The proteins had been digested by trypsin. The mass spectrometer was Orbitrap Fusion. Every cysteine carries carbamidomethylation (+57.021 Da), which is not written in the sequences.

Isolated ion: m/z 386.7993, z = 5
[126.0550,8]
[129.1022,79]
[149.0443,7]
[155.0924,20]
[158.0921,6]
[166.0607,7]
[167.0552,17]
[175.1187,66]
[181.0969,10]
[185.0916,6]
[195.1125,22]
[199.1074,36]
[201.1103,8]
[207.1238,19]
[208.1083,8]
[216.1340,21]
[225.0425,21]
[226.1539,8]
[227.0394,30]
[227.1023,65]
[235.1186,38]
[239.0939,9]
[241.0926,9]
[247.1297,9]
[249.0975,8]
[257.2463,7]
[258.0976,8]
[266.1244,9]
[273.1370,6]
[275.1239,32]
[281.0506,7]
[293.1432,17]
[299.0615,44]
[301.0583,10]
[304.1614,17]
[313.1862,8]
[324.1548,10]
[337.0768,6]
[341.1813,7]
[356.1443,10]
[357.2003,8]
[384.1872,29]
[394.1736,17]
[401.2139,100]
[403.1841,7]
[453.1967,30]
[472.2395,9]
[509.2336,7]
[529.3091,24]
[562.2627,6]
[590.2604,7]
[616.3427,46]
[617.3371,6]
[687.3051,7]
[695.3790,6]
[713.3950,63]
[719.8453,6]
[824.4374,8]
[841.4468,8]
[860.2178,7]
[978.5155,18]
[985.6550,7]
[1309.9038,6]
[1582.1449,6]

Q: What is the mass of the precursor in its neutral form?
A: The expression (m/z − 1.00728) × 5 evaluates to 1928.960 Da.

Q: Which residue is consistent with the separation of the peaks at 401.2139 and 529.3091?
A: The distance between the peaks is 128.0952, which fits the residue mass of lysine (K), 128.0950.

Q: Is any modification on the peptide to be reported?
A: No, none.

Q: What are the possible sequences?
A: KPPEEPHHHQPSKPER
Assignment confidence: very high

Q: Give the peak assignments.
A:
401.2139 → y3
175.1187 → y1
713.3950 → y6
616.3427 → y5
453.1967 → PPEE internal
384.1872 → y3-NH3
529.3091 → y4
978.5155 → y8
304.1614 → y2
356.1443 → PEE internal
324.1548 → PPE internal
841.4468 → y7
357.2003 → y6++
201.1103 → y3++
313.1862 → PSK internal
226.1539 → b2
403.1841 → HHQ internal
590.2604 → PEEPH internal
509.2336 → PHHH internal
687.3051 → PPEEPH internal
695.3790 → y6-H2O
158.0921 → y1-NH3

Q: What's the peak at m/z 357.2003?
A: The ion observed at m/z 357.2003 is y6++. It represents the last 6 residues (PSKPER), charge 2+.

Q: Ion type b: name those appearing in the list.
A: b2.

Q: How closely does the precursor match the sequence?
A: The computed m/z is 386.7994; the error is therefore -0.2 ppm.